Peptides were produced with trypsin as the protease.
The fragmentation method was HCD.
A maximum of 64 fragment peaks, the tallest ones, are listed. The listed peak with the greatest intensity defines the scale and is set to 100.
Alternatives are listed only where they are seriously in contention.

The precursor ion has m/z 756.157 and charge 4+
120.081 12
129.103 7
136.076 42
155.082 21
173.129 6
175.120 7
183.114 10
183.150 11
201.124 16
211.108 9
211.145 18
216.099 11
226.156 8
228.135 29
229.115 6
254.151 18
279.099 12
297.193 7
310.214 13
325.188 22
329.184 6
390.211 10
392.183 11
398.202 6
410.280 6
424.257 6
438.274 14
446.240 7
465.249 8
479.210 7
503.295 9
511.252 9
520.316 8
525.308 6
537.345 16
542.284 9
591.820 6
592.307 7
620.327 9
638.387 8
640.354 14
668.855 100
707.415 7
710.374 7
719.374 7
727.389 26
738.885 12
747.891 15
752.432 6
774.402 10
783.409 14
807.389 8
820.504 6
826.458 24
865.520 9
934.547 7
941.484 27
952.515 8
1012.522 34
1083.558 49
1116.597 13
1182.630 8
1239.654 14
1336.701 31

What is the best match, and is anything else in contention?
LNPLVSQLSLYDIAGTPGVAADVSHINTR
Confidence: 99%

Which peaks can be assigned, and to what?
175.12 y_1 +R, 390.21 y_3 +NT, 503.30 y_4 +I, 640.35 y_5 +H, 727.39 y_6 +S, 826.46 y_7 +V, 941.48 y_8 +D, 1012.52 y_9 +A, 1083.56 y_10 +A, 542.28 y_10 2+, 1182.63 y_11 +V, 591.82 y_11 2+, 1239.65 y_12 +G, 620.33 y_12 2+, 1336.70 y_13 +P, 668.86 y_13 2+, 446.24 y_13 3+, 719.37 y_14 2+ +T, 747.89 y_15 2+ +G, 783.41 y_16 2+ +A, 228.14 b_2 +LN, 325.19 b_3 +P, 438.27 b_4 +L, 537.35 b_5 +V, 752.43 b_7 +SQ, 865.52 b_8 +L, 710.37 y_14-H2O 2+, 738.89 y_15-H2O 2+, 774.40 y_16-H2O 2+, 211.11 b_2-NH3, 520.32 b_5-NH3, 934.55 b_9-H2O, 297.19 a_3, 410.28 a_4, 155.08 int PG, 173.13 int LS-CO, 183.11 int LS-H2O, 183.15 int PL-CO, 201.12 int LS, 211.15 int PL, 216.10 int SQ, 254.15 int PGV, 279.10 int YD, 310.21 int PLV, 329.18 int SQL, 392.18 int LYD, 424.26 int NPLV, 511.25 int PGVAAD, 525.31 int PLVSQ, 638.39 int PLVSQL, 136.08 imm(Y)

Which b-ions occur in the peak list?
b2, b3, b4, b5, b7 and b8.

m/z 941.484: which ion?
m/z 941.484 is assigned as y_8, that is, the last 8 residues (DVSHINTR), charge 1+.